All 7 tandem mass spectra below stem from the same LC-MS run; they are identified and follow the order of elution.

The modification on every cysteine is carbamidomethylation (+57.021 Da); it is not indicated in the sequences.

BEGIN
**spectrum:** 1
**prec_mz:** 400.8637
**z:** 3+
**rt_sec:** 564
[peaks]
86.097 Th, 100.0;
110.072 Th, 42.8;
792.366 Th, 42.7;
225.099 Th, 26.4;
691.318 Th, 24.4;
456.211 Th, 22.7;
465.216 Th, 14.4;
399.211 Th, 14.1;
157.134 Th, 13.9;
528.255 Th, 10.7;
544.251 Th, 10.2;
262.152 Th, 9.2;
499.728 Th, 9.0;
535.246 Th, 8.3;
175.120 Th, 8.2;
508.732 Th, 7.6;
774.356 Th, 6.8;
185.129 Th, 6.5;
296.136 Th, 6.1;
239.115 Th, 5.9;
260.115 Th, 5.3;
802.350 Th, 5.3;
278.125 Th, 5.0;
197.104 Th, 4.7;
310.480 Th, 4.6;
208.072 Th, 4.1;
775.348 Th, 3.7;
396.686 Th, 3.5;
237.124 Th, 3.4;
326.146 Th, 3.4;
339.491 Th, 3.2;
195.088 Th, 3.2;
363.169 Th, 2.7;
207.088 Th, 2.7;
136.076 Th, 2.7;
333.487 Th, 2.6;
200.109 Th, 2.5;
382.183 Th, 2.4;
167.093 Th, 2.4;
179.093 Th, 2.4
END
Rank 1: IASHTYEHSR [99%]
Modified residues: none
Elemental formula: C51H77N17O17
Calculated mass: 1199.5683 Da
Peak annotations: 86.097 imm L/I, 110.072 imm H, 136.076 imm Y, 157.134 a2+, 175.120 y1+, 185.129 b2+, 197.104 internal SH-CO, 200.109 y3++, 207.088 internal SH-H2O, 225.099 internal SH, 239.115 internal HT, 262.152 y2+, 278.125 internal ASH-H2O, 296.136 internal ASH, 310.480 y7+++, 326.146 internal SHT, 339.491 y8+++, 363.169 y9+++, 382.183 y3-NH3+, 396.686 y6++, 399.211 y3+, 456.211 y7-H2O++, 465.216 y7++, 499.728 y8-H2O++, 508.732 y8++, 528.255 y4+, 535.246 y9-H2O++, 544.251 y9++, 691.318 y5+, 774.356 y6-H2O+, 792.366 y6+

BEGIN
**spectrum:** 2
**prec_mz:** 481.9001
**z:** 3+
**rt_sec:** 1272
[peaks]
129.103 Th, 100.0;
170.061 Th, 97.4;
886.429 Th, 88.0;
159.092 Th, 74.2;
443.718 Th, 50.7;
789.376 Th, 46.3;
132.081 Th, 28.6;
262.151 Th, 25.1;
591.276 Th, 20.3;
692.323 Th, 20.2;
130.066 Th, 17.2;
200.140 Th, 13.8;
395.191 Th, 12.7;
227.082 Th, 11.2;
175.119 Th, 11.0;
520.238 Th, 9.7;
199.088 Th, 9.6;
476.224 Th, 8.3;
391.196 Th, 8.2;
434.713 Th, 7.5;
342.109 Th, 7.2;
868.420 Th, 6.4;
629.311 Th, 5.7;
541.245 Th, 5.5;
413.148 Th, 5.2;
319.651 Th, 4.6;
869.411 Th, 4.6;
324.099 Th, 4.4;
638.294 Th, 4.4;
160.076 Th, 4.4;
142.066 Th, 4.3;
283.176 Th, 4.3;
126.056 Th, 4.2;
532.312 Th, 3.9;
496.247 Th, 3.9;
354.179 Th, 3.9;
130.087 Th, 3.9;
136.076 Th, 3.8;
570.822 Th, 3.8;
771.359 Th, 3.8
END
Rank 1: WGDAKPPTAEESR [99%]
Modified residues: none
Elemental formula: C62H94N18O22
Calculated mass: 1442.6790 Da
Peak annotations: 159.092 imm W, 175.119 y1+, 200.140 internal AK, 262.151 y2+, 319.651 b6-NH3++, 391.196 y3+, 395.191 y7++, 434.713 y8-H2O++, 443.718 y8++, 476.224 prec-NH3+++, 520.238 y4+, 541.245 b5-NH3+, 591.276 y5+, 629.311 y12++, 638.294 b6-NH3+, 692.323 y6+, 771.359 y7-H2O+, 789.376 y7+, 868.420 y8-H2O+, 886.429 y8+

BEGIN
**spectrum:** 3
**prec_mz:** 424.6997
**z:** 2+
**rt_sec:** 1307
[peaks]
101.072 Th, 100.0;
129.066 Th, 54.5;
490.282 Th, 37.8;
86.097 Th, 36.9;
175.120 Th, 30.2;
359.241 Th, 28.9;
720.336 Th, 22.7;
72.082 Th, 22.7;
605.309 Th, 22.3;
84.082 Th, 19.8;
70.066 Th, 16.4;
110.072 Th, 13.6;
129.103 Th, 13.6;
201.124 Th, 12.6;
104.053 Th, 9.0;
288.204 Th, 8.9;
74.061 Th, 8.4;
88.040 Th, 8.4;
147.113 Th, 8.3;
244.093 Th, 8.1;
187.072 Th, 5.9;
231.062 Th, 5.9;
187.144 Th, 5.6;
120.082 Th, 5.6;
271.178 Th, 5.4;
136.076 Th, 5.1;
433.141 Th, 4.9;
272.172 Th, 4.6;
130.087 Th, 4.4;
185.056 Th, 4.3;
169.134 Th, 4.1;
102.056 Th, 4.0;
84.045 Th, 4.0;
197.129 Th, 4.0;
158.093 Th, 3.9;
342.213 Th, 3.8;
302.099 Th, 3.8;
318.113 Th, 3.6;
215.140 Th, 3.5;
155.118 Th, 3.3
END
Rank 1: GADDMAIR [99%]
Modified residues: none
Elemental formula: C33H57N11O13S
Calculated mass: 847.3858 Da
Peak annotations: 86.097 imm L/I, 88.040 imm D, 101.072 a2+, 104.053 imm M, 129.066 b2+, 158.093 y1-NH3+, 175.120 y1+, 187.072 internal AD, 231.062 internal DD, 244.093 b3+, 271.178 y2-NH3+, 288.204 y2+, 302.099 internal ADD, 318.113 internal DMA, 342.213 y3-NH3+, 359.241 y3+, 433.141 internal ADDM, 490.282 y4+, 605.309 y5+, 720.336 y6+

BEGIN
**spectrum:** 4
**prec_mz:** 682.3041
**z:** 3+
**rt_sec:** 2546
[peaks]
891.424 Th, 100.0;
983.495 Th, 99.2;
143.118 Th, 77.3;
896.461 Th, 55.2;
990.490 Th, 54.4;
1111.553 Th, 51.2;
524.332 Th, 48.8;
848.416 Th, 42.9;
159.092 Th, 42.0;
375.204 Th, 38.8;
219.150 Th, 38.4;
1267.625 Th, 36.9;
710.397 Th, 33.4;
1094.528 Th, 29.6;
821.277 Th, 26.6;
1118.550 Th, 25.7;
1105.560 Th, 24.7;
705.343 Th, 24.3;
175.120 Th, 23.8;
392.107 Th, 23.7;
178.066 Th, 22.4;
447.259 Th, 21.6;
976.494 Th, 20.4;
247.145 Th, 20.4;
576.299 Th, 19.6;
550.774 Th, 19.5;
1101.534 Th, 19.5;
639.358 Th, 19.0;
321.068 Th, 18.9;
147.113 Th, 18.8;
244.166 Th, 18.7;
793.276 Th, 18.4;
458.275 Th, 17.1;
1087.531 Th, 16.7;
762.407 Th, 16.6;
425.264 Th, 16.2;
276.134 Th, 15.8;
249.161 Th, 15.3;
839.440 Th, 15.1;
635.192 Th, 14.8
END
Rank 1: CCAADGWIQSGEADVHIR [99%]
Modified residues: only the fixed ones
Elemental formula: C84H129N27O29S2
Calculated mass: 2043.8891 Da
Peak annotations: 159.092 imm W, 175.120 y1+, 321.068 b2+, 392.107 b3+, 425.264 y3+, 524.332 y4+, 635.192 b6+, 639.358 y5+, 710.397 y6+, 793.276 a7+, 821.277 b7+, 839.440 y7+, 896.461 y8+, 983.495 y9+, 1094.528 y10-NH3+, 1111.553 y10+

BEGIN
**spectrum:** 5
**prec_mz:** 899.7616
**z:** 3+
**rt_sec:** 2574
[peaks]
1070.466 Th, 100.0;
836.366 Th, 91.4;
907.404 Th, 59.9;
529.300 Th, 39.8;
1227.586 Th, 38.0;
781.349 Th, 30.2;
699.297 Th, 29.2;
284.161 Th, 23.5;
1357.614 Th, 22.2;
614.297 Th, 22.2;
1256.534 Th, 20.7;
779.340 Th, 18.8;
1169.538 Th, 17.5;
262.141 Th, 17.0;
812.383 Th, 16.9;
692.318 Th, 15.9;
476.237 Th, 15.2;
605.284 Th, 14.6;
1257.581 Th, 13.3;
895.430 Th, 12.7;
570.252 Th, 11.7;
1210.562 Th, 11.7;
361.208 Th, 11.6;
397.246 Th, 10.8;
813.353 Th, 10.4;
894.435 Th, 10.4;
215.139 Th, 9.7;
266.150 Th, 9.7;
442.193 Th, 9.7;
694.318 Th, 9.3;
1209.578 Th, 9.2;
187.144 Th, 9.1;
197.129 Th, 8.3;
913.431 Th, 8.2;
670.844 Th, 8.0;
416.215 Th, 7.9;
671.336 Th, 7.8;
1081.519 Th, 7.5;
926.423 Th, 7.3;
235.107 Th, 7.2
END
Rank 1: ITSINPTNEQEITSVYAGSSEDVDK [99%]
Modified residues: none
Elemental formula: C113H181N29O47
Calculated mass: 2696.2665 Da
Peak annotations: 187.144 a2+, 197.129 b2-H2O+, 215.139 b2+, 235.107 internal YA, 262.141 y2+, 284.161 b3-H2O+, 361.208 y3+, 397.246 b4-H2O+, 416.215 internal TSIN, 442.193 internal PTNE, 476.237 y4+, 529.300 b5+, 570.252 internal PTNEQ, 605.284 y5+, 692.318 y6+, 699.297 internal PTNEQE, 779.340 y7+, 836.366 y8+, 907.404 y9+, 1070.466 y10+, 1081.519 b10-NH3+, 1169.538 y11+, 1209.578 b11-H2O+, 1210.562 b11-NH3+, 1227.586 b11+, 1357.614 y13+

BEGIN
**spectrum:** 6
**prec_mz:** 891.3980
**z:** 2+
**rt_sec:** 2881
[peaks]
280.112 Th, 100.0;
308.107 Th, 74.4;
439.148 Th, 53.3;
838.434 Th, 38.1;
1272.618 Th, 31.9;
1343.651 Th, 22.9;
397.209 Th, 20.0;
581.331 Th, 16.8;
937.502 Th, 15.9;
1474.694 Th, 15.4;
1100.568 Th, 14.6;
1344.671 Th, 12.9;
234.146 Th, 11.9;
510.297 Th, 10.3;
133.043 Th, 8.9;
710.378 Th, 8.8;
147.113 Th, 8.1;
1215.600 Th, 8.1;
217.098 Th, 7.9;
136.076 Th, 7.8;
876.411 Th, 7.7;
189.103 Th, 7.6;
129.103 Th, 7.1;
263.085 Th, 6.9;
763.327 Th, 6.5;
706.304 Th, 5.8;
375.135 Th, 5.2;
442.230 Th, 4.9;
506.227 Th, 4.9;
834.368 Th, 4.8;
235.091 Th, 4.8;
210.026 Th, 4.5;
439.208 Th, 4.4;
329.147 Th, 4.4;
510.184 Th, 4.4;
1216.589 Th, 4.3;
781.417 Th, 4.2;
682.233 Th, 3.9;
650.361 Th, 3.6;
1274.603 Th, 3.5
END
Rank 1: CFMAGDYVGAEALYSK [99%]
Modified residues: only the fixed ones
Elemental formula: C79H116N18O25S2
Calculated mass: 1780.7800 Da
Peak annotations: 129.103 y1-H2O+, 133.043 a1+, 136.076 imm Y, 147.113 y1+, 234.146 y2+, 280.112 a2+, 308.107 b2+, 329.147 internal GAEA, 375.135 internal MAGD, 397.209 y3+, 439.148 b3+, 510.184 b4+, 510.297 y4+, 581.331 y5+, 682.233 b6+, 710.378 y6+, 781.417 y7+, 838.434 y8+, 937.502 y9+, 1100.568 y10+, 1215.600 y11+, 1272.618 y12+, 1343.651 y13+, 1474.694 y14+

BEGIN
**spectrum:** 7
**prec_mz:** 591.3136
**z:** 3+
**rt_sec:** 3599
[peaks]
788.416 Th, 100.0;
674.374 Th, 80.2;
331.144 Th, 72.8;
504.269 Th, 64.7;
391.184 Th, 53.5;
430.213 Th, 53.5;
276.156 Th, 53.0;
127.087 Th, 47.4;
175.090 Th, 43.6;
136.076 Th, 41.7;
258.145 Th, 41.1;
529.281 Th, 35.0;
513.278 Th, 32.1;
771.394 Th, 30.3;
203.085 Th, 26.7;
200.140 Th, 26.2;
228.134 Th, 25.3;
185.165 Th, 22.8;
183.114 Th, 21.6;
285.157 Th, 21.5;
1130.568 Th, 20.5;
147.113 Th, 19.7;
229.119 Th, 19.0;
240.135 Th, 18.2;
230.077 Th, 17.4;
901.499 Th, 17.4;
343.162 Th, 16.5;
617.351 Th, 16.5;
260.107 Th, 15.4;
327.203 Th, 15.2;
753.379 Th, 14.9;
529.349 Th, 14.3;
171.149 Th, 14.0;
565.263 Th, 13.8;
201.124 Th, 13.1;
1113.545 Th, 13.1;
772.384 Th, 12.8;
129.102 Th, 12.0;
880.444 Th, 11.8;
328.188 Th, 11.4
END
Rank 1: AMQVVIDNLNGLLDEK [99%]
Modified residues: none
Elemental formula: C76H130N20O26S
Calculated mass: 1770.9186 Da
Peak annotations: 129.102 y1-H2O+, 147.113 y1+, 175.090 a2+, 200.140 internal QV-CO, 201.124 internal ID-CO, 203.085 b2+, 228.134 internal QV, 229.119 internal ID, 230.077 internal DN, 258.145 y2-H2O+, 260.107 internal MQ, 276.156 y2+, 285.157 internal LNG, 327.203 internal QVV, 328.188 internal VID, 331.144 b3+, 343.162 internal IDN, 391.184 y3+, 430.213 b4+, 504.269 y4+, 529.281 b5+, 617.351 y5+, 674.374 y6+, 771.394 y7-NH3+, 788.416 y7+, 901.499 y8+, 1113.545 y10-NH3+, 1130.568 y10+

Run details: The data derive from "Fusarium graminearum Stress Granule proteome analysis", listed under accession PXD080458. The sample was sourced from Fusarium graminearum. Digestion enzyme: trypsin. Acquired on Q Exactive.